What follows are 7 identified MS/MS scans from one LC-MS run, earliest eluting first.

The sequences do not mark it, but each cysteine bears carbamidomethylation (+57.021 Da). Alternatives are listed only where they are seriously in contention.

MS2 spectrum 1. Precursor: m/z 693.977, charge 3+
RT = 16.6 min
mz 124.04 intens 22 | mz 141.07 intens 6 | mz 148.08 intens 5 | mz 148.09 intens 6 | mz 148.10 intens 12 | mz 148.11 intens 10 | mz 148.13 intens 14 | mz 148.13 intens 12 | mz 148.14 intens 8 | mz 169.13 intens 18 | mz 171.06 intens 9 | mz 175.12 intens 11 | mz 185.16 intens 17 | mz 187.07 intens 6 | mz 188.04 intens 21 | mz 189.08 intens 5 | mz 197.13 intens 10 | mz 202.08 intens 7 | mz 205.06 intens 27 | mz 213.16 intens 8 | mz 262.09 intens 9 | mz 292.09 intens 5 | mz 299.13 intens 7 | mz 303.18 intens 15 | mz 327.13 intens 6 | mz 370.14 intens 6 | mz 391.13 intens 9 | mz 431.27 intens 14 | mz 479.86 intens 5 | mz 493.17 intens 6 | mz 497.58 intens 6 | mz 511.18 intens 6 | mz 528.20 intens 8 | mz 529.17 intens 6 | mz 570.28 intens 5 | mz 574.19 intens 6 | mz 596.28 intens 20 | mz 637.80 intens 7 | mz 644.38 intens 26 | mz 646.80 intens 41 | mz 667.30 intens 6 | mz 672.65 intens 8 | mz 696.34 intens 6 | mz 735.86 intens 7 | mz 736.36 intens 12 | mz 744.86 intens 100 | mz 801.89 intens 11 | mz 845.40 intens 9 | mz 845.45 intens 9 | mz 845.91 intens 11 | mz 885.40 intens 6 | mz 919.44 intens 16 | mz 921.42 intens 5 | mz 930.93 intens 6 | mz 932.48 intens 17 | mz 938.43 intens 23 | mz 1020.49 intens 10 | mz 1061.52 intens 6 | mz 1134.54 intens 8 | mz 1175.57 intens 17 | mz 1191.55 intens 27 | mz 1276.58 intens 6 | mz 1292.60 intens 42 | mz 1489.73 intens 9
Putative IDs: {"GM(+15.99)GESNPVTGNTCDNVKQR": 0.99}
Modifications: oxidation on M2 | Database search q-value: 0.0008
Ions assigned: 141.07 = b2-CH4SO; 169.13 = int. PV-CO; 175.12 = y1; 187.07 = int. GE; 197.13 = int. PV; 202.08 = int. SN; 205.06 = b2; 262.09 = b3; 299.13 = int. SNP; 303.18 = y2; 327.13 = b4-CH4SO; 391.13 = b4; 431.27 = y3; 528.20 = b6-CH4SO; 574.19 = b6-H2O; 596.28 = y10++; 637.80 = y11-H2O++; 644.38 = y5; 646.80 = y11++; 672.65 = precursor-CH4SO+++; 696.34 = y12++; 735.86 = y13-H2O++; 736.36 = y13-NH3++; 744.86 = y13++; 801.89 = y14++; 845.40 = y15++; 845.91 = y15++ isotope; 919.44 = y7; 938.43 = y17++; 1020.49 = y8; 1134.54 = y9; 1191.55 = y10; 1292.60 = y11

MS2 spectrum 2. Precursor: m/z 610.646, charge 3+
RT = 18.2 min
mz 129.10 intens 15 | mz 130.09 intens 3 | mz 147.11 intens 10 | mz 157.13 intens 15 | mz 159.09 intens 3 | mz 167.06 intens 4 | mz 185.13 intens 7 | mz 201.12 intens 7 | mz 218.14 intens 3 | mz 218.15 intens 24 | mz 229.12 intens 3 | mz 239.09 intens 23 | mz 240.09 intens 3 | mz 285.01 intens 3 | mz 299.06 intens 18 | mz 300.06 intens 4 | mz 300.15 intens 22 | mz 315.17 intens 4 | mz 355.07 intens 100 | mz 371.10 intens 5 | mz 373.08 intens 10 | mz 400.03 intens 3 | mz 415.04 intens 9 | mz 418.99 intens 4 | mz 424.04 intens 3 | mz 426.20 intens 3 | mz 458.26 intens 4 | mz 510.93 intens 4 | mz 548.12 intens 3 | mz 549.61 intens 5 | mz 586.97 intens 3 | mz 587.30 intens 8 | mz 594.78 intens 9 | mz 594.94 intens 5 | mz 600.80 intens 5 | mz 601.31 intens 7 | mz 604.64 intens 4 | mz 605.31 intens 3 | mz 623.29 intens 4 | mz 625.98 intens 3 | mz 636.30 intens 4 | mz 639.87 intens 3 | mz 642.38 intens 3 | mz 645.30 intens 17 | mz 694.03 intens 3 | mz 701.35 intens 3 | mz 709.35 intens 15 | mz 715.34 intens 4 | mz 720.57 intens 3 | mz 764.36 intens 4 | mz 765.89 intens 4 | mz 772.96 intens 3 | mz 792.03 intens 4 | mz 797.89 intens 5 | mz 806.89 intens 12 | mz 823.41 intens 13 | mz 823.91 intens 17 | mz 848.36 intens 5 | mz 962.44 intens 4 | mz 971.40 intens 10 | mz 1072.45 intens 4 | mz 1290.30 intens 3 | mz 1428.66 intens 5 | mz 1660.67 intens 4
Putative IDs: {"ALDLKTPGREDATEDAK": 0.90}
Modifications: none | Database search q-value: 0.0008
Ions assigned: 129.10 = y1-H2O; 130.09 = y1-NH3; 147.11 = y1; 157.13 = a2; 185.13 = b2; 201.12 = y2-NH3; 218.15 = y2; 300.15 = b3; 315.17 = y3-H2O; 458.26 = int. DLKT; 510.93 = y14+++; 586.97 = y16+++; 594.78 = y11++; 604.64 = precursor-H2O+++; 636.30 = y12-H2O++; 642.38 = b6; 645.30 = y12++; 709.35 = y13++; 765.89 = y14++; 797.89 = b15-H2O++; 806.89 = b15++; 823.41 = y15++; 823.91 = y15++ isotope

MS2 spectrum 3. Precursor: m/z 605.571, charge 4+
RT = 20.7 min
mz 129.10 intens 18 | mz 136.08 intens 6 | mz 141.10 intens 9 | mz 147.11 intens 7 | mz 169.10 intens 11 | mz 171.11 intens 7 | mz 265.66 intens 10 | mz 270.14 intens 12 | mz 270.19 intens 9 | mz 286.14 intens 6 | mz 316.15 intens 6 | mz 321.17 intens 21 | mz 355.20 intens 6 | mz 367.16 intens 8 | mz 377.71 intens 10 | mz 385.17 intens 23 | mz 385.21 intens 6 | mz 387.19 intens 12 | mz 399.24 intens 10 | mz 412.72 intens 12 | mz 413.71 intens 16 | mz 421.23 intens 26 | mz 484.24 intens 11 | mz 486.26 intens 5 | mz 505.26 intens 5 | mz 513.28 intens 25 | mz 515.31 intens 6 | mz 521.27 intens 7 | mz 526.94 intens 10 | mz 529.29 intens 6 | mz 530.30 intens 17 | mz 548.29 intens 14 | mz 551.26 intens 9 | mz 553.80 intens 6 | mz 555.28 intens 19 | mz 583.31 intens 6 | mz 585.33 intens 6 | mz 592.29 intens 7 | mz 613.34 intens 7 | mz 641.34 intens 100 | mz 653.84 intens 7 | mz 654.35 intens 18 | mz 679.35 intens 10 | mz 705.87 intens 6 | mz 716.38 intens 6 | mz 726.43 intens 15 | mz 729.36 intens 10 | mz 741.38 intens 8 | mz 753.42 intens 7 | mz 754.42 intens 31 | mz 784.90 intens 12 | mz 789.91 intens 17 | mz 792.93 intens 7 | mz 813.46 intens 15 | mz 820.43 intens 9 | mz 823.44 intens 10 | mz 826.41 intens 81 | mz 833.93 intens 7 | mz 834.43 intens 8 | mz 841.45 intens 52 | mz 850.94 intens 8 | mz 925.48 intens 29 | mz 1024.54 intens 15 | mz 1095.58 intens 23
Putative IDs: {"RLENQLSPATDVAVVPHSSAAKE": 0.99}
Modifications: none | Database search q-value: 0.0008
Ions assigned: 141.10 = int. PA-CO; 169.10 = int. PA; 171.11 = int. VA; 270.14 = int. PAT; 270.19 = b2; 286.14 = int. DVA; 316.15 = int. TDV; 321.17 = b5++; 377.71 = b6++; 385.17 = int. PATD; 385.21 = int. DVAV; 387.19 = int. ATDV; 399.24 = b3; 412.72 = b7-NH3++; 413.71 = y8++; 421.23 = b7++; 484.24 = int. PATDV; 505.26 = y5; 513.28 = b4; 526.94 = y16+++; 548.29 = y11++; 551.26 = int. PHSSAA; 555.28 = int. PATDVA; 592.29 = y6; 613.34 = a5; 641.34 = b5; 653.84 = b12-H2O++; 705.87 = y14++; 726.43 = a6; 729.36 = y7; 741.38 = y15++; 754.42 = b6; 789.91 = y16++; 813.46 = a7; 823.44 = b7-H2O; 826.41 = y8; 841.45 = b7; 925.48 = y9; 1024.54 = y10; 1095.58 = y11

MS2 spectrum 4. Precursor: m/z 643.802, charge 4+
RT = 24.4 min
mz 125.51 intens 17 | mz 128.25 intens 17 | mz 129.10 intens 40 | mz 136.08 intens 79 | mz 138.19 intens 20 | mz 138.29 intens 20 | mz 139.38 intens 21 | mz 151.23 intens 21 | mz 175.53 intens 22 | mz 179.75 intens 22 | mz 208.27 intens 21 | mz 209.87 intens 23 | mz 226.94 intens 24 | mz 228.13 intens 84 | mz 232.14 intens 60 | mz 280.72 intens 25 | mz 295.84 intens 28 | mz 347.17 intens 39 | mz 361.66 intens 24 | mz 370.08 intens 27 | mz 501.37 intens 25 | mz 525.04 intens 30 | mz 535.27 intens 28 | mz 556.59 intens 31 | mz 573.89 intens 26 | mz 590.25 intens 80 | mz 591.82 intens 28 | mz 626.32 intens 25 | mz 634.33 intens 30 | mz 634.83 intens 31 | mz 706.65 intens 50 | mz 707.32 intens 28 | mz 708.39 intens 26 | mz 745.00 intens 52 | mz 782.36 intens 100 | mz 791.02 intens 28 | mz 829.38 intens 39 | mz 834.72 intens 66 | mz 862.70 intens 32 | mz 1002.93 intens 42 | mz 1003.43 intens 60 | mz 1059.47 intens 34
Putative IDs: {"AGVLNLGDKDLSRDDYSYNEDGR": 0.90}
Modifications: none | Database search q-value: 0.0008
Ions assigned: 136.08 = immonium Y; 228.13 = b3; 232.14 = y2; 347.17 = y3; 590.25 = y5; 706.65 = y18+++; 782.36 = y20+++; 1002.93 = y17++; 1003.43 = y17++ isotope; 1059.47 = y18++

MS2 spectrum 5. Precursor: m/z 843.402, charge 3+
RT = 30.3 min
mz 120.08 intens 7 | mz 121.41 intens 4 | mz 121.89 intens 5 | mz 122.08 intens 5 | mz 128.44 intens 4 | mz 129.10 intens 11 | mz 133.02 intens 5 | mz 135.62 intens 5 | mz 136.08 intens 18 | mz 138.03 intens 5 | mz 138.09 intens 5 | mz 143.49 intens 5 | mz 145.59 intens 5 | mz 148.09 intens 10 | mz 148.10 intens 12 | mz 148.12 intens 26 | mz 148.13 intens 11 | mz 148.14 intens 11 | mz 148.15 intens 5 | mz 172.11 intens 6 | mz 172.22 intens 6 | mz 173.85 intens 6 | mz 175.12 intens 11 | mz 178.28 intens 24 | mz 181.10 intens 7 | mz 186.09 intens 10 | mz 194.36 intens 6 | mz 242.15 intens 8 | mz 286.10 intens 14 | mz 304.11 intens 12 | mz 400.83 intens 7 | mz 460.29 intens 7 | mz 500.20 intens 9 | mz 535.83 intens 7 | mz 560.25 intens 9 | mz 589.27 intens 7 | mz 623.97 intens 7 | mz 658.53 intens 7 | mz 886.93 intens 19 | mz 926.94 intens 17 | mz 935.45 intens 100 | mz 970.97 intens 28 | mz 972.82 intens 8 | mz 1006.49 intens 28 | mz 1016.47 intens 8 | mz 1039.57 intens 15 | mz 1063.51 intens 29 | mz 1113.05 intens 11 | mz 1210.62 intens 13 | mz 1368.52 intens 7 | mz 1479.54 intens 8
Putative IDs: {"TSDVNAAPGYQNFVGFETGANGRR": 0.90}
Modifications: none | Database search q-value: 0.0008
Ions assigned: 120.08 = immonium F; 136.08 = immonium Y; 175.12 = y1; 186.09 = int. NA; 286.10 = b3-H2O; 304.11 = b3; 500.20 = b5-NH3; 560.25 = int. PGYQN; 886.93 = y16++; 926.94 = y17-NH3++; 935.45 = y17++; 970.97 = y18++; 1006.49 = y19++; 1063.51 = y20++; 1113.05 = y21++

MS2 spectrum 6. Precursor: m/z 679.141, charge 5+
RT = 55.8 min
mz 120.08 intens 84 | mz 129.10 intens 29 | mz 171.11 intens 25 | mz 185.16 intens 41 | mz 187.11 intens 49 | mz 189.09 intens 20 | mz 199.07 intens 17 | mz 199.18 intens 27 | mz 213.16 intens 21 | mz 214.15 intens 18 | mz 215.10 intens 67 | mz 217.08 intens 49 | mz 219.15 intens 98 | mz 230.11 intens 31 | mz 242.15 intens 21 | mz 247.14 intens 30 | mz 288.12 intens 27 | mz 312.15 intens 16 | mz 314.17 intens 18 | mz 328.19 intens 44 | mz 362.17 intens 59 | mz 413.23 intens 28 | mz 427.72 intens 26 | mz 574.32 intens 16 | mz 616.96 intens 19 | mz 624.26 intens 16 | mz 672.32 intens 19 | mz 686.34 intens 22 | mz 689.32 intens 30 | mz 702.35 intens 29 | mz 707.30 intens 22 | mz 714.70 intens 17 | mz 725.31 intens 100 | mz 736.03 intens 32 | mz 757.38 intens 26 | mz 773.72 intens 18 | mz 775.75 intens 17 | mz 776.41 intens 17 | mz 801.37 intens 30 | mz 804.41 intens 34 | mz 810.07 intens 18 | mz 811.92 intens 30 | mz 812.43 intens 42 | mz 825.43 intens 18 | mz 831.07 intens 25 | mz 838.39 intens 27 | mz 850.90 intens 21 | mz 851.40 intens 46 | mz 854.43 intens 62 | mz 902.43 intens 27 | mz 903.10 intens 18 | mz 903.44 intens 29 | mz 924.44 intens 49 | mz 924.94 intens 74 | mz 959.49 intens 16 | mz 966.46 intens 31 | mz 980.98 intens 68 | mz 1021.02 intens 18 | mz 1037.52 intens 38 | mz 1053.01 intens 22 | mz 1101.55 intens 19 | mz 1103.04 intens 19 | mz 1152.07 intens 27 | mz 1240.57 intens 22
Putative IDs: {"FVDVLISEGETQLLFVSHHAEDAPACITHR": 0.99}
Modifications: only the fixed ones | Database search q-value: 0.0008
Ions assigned: 120.08 = immonium F; 219.15 = a2; 247.14 = b2; 288.12 = int. GET; 314.17 = int. VDV; 328.19 = int. DVL; 362.17 = b3; 413.23 = y3; 427.72 = y7++; 574.32 = b5; 686.34 = y5; 689.32 = y12++; 757.38 = y6; 801.37 = y14++; 850.90 = y15++; 854.43 = y7; 902.43 = y24+++; 924.44 = y16++; 924.94 = y16++ isotope; 980.98 = y17++; 1037.52 = y18++; 1101.55 = y19++; 1152.07 = y20++; 1240.57 = y11

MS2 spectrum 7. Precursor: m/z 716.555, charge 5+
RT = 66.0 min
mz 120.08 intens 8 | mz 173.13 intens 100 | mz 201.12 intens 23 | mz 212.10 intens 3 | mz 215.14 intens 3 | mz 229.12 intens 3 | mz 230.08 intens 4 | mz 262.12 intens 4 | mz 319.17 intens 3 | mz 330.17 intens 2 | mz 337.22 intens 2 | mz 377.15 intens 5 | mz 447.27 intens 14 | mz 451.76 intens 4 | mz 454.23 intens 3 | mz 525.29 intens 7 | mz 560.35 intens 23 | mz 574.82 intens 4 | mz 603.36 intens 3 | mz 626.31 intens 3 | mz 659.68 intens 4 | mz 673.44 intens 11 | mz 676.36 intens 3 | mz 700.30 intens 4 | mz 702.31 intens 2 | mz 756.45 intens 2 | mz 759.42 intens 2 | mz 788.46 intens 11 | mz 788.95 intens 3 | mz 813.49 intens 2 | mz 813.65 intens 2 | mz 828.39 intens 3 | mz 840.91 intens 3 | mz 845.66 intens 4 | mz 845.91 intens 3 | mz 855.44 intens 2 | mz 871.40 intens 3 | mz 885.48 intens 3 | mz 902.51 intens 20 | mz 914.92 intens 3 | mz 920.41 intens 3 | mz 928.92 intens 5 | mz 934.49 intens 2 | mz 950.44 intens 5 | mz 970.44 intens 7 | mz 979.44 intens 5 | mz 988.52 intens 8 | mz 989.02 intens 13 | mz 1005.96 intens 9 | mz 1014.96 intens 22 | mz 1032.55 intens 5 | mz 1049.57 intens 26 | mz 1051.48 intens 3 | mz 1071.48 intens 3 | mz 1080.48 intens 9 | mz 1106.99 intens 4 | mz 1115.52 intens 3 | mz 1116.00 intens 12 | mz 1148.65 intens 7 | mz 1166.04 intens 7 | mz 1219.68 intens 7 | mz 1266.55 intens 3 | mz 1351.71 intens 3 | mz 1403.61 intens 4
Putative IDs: {"SLEANNGHDGTWIAHPGLADTAMAVFNDILGSRK": 0.90}
Modifications: none | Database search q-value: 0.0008
Ions assigned: 120.08 = immonium F; 173.13 = a2; 201.12 = b2; 229.12 = int. DI; 230.08 = int. ND; 262.12 = int. FN; 330.17 = b3; 337.22 = y6++; 377.15 = int. FND; 447.27 = y4; 451.76 = y8++; 454.23 = int. PGLAD; 525.29 = y9++; 560.35 = y5; 574.82 = y10++; 673.44 = y6; 788.46 = y7; 885.48 = y8-NH3; 902.51 = y8; 988.52 = y19++; 989.02 = y19++ isotope; 1032.55 = y9-NH3; 1049.57 = y9; 1148.65 = y10; 1219.68 = y11

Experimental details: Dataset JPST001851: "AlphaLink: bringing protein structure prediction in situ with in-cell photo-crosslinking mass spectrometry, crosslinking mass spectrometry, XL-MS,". The material is from Escherichia coli. Conditions of this sample: run type: fraction series; strain: K12; material: cells; treatment: photo-leucine labelling and in-cell UV crosslinking; dose: 0.75 mM photo-leucine; time: 22 h growth; medium: M9 minimal medium with 0.2% glucose; extract: membrane fraction, crosslinked peptides enriched by SCX and SEC; fraction: SCX20_SEC6. Peptides were generated by digestion with trypsin. Analysis was carried out on Orbitrap Fusion Lumos.